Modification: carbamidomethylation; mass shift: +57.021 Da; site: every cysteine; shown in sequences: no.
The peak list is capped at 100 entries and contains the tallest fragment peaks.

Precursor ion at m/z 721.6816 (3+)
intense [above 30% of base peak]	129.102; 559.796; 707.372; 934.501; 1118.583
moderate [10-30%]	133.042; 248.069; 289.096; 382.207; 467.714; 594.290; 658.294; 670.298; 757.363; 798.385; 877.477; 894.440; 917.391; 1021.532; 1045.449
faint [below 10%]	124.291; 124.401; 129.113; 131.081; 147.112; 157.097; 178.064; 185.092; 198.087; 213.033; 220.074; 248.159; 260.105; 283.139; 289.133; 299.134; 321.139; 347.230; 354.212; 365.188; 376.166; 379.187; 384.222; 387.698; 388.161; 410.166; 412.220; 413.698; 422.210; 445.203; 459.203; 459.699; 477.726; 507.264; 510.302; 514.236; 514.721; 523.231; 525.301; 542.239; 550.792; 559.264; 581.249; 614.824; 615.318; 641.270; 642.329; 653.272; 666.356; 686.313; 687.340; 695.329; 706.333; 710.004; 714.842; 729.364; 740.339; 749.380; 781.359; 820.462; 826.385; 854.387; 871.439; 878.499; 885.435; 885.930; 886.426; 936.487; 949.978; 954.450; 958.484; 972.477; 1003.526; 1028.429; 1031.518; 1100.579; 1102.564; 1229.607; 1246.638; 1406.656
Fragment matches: 129.102 -> y1-H2O; 133.042 -> immonium C(cam); 147.112 -> y1; 157.097 -> int. PS-CO; 185.092 -> int. PS; 220.074 -> a2; 248.069 -> b2; 248.159 -> y2; 260.105 -> int. VC; 283.139 -> int. PGQ; 289.096 -> int. CQ; 289.133 -> y5-NH3²⁺; 299.134 -> int. PSGG; 321.139 -> b6-NH3²⁺; 347.230 -> y3; 376.166 -> b3; 379.187 -> b7²⁺; 382.207 -> int. PGQV; 388.161 -> int. QVC; 412.220 -> int. PSGGI; 459.203 -> b8²⁺; 507.264 -> y4; 514.721 -> b9-NH3²⁺; 523.231 -> b9²⁺; 525.301 -> int. PSGGIL; 542.239 -> int. PGQVC; 550.792 -> y11-H2O²⁺; 559.796 -> y11²⁺; 594.290 -> y5; 614.824 -> y12-H2O²⁺; 615.318 -> y12-NH3²⁺; 641.270 -> b6-NH3; 658.294 -> b6; 670.298 -> int. PGQVCQ; 695.329 -> y13-NH3²⁺; 707.372 -> y6; 740.339 -> b7-NH3; 757.363 -> b7; 820.462 -> y7; 877.477 -> y8; 885.435 -> y17-H2O²⁺; 885.930 -> y17-NH3²⁺; 886.426 -> y17-NH3²⁺ M+1; 894.440 -> y17²⁺; 917.391 -> b8; 934.501 -> y9; 949.978 -> y18-NH3²⁺; 958.484 -> y18²⁺; 1003.526 -> y10-H2O; 1021.532 -> y10; 1028.429 -> b9-NH3; 1045.449 -> b9; 1100.579 -> y11-H2O; 1118.583 -> y11; 1229.607 -> y12-NH3; 1246.638 -> y12; 1406.656 -> y13
ID: SCKPGQVCQPSGGILSCVTK
Probability correct: 99%
Could also be: nothing close
Precursor mass error: -2.4 ppm
Bond coverage: 16 of 19
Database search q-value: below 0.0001
Source protein: IgGFc-binding protein (FCGBP, Q9Y6R7)
Taxon: Homo sapiens
Neutral mass: 2162.023 Da
Order not shown by the fragments: S1-C2, P4-Q6

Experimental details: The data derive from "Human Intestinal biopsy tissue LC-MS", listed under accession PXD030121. organism=Homo sapiens. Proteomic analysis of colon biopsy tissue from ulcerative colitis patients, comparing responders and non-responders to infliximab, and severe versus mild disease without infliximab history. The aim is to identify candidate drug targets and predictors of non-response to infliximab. Experimental condition: material: colon biopsy tissue; clinical group: severe ulcerative colitis; treatment: none (no infliximab history). Digest: trypsin. Precursors were fragmented using HCD; instrument: Orbitrap Exploris 480.